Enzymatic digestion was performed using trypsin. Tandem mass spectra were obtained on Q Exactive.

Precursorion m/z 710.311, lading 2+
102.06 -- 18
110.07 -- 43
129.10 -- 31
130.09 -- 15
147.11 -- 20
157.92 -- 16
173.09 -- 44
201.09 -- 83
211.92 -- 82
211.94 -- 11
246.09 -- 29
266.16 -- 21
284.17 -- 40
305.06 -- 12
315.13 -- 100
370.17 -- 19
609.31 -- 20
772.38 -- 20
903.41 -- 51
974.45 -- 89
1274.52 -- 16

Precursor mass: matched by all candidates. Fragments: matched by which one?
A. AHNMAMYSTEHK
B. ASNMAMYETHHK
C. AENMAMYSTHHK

It's C: AENMAMYSTHHK.

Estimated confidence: 99%
Peak assignments: b(3) 315.13, y(8) 974.45, b(2) 201.09, y(7) 903.41, a(2) 173.09, imm H 110.07, y(2) 284.17, y(1)-H2O 129.10, internal NM 246.09, y(2)-H2O 266.16, y(1) 147.11, y(5) 609.31, y(6) 772.38, imm E 102.06, y(1)-NH3 130.09